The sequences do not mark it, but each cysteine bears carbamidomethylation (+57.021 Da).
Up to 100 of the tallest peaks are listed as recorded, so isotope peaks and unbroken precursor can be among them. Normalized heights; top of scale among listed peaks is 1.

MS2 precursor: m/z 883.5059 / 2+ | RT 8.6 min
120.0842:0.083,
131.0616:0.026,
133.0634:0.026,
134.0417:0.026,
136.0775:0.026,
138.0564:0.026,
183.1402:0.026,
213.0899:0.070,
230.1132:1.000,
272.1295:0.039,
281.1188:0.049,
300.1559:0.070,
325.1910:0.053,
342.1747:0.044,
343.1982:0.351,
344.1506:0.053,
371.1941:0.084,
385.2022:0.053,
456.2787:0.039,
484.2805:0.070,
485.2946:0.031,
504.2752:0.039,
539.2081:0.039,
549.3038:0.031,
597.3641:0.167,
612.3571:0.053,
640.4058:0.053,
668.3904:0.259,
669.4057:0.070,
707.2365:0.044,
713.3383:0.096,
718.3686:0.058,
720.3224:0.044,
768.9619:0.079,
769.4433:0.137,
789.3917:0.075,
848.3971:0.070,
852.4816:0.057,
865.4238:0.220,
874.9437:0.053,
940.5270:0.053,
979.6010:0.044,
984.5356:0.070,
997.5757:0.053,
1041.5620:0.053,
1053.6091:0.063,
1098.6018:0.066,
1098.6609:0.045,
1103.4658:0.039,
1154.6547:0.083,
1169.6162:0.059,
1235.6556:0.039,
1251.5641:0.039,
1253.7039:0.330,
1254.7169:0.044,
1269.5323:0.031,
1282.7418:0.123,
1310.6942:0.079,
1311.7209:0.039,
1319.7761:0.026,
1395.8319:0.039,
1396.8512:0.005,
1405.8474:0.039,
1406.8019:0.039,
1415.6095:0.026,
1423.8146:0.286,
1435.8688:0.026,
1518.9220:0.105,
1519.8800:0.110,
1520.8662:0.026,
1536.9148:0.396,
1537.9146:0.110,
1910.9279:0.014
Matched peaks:
133.06 y1 +N
230.11 y2 +P
343.20 y3 +L
456.28 y4 +I
997.58 y10
1098.60 y11 +T
1282.74 y13 +LA
1395.83 y14 +I
272.13 b3 +AAE
371.19 b4 +V
484.28 b5 +I
597.36 b6 +L
668.39 b7 +A
769.44 b8 +T
984.54 b10 +NT
1041.56 b11 +G
1154.65 b12 +L
1253.70 b13 +V
1423.81 b15 +GI
1536.91 b16 +L
213.09 y2-17
325.19 y3-18
1406.80 b15-17
1518.92 b16-18
1519.88 b16-17
640.41 a7
300.16 int AEV
1254.72 b13 isotope
1537.91 b16 isotope
Call: AAEVILATNTGLVGILPN [very strong, 99%]
Molecular formula: C79H136N20O25; Intensity explained: 67%; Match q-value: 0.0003; Observed mass: 1764.997 Da; Specificity: one end was not made by the enzyme

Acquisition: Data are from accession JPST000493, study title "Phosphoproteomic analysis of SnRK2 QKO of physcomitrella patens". Recorded for this sample: organism: Physcomitrella patens. The protease used was trypsin. The peptides were measured on TripleTOF 5600.